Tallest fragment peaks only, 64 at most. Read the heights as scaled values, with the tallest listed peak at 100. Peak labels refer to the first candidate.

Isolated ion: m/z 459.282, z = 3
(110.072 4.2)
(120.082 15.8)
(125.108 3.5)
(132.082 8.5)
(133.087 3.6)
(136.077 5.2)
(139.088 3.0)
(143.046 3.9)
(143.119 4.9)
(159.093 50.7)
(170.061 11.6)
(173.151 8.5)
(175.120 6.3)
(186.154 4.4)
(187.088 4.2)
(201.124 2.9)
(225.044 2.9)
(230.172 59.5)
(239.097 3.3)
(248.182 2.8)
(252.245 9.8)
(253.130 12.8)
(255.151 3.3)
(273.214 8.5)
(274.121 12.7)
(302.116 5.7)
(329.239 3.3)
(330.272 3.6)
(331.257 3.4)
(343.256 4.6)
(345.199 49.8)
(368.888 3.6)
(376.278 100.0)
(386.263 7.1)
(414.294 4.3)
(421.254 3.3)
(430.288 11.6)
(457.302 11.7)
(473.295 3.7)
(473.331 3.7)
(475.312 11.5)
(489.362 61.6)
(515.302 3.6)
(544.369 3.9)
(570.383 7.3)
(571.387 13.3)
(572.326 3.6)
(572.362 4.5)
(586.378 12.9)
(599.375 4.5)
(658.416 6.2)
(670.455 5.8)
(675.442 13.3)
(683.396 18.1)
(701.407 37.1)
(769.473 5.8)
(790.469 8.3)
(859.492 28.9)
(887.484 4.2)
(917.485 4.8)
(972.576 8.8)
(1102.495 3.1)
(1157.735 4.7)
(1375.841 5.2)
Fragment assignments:
376.278	y1
489.362	y2
675.442	y3
790.469	y4
586.378	b3
701.407	b4
887.484	b5
658.416	y3-NH3
683.396	b4-H2O
201.124	a2
859.492	a5
1375.841	parent
274.121	internal-DW-CO
302.116	internal-DW
473.295	internal-K[TMT6plex]D
159.093	Imm-W
230.172	cleaved tag
Top hit: DIK[TMT6plex]DWLK[TMT6plex]
Assignment confidence: 95%
Modified residues: a TMT 6/10/11-plex tag on K3 and a TMT 6/10/11-plex tag on K7 | Chemical formula: C59[13C]8H108N12[15N]2O16 | Calculated mass: 1374.8277 Da | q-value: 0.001 | Protein match: Polyribonucleotide nucleotidyltransferase (pnp, Q0KCT4) | Protein positions: 663-669 | Taxon: Cupriavidus necator | Stretches of unproven order: D1-K3

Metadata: The sample originates from Cupriavidus necator H16. The sample: strain: H16; material: cells. The protease used was trypsin. Source instrument: Q Exactive. The software merged each recognised isotope cluster into one peak at charge 1.